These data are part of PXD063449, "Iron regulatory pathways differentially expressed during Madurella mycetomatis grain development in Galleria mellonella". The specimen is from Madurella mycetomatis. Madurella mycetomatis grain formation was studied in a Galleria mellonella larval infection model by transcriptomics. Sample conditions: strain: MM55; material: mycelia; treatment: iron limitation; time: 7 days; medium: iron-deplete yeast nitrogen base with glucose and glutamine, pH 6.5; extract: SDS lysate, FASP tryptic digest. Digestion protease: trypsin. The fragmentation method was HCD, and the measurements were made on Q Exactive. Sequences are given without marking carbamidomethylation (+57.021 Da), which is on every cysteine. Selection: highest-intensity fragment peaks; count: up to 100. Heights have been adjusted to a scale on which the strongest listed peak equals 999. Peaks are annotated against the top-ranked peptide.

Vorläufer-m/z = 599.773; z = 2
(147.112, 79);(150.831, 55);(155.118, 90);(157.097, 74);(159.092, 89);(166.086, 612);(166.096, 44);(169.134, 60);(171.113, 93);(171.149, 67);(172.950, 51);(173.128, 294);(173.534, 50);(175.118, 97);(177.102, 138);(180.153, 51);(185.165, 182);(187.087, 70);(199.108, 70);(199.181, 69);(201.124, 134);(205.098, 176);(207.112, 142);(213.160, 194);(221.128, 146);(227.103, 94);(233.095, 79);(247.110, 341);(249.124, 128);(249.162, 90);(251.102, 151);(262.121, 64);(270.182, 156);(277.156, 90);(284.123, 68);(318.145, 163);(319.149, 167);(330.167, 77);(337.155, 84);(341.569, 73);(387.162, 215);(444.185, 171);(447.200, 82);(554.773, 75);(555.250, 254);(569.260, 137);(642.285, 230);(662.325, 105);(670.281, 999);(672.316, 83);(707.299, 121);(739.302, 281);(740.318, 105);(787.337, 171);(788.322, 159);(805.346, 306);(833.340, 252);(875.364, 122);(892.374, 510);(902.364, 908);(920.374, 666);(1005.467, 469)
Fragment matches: 166.086 y1 | 262.121 b5-H2O^2 | 284.123 internal GPE | 387.162 b3 | 444.185 b4 | 642.285 a6 | 670.281 b6 | 805.346 a7 | 833.340 b7 | 892.374 a8 | 902.364 b8-H2O | 920.374 b8
Ranking:
  DDRGPEYSIF	99%
Mods: none
Molecular formula: C53H75N13O19
Calculated mass: 1197.5302 Da
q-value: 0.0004
From protein: RNA-binding post-transcriptional regulator csx1 (MMYC01_208292, A0A175VX04)
Position in protein: 128-137
Residues the ladder does not order: D1-R3, P5-E6